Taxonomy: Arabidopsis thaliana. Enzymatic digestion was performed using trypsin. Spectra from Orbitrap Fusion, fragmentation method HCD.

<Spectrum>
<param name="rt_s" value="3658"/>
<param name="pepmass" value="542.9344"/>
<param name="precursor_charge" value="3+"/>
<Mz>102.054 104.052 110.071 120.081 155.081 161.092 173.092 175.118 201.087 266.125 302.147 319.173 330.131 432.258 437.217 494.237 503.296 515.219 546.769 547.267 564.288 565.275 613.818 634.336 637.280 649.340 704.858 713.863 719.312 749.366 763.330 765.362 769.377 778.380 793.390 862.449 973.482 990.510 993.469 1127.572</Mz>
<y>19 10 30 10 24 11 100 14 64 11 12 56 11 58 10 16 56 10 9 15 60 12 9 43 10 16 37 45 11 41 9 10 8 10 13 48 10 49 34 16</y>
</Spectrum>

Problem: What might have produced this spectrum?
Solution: AEEAVHQLDMAISGR
Estimated confidence: high, 99%
Alternative assignments: n/a

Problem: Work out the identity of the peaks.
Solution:
- a2, 173.09
- b2, 201.09
- y10^2, 564.29
- y4, 432.26
- y3, 319.17
- y5, 503.30
- y9, 990.51
- y8, 862.45
- y13^2, 713.86
- y6, 634.34
- y7, 749.37
- y13-18^2, 704.86
- b9, 993.47
- imm H, 110.07
- imm E, 102.05
- y10, 1127.57
- y12^2, 649.34
- int(HQLD), 494.24
- y1, 175.12
- y3-17, 302.15
- b3, 330.13
- int(HQ), 266.13
- int(EAVH), 437.22
- imm M, 104.05
- b7, 765.36
- y9-17, 973.48
- y14^2, 778.38
- y11^2, 613.82
- y14-18^2, 769.38

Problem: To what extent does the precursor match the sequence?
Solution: The calculated m/z equals 542.9350; accordingly, the error equals -1.1 ppm.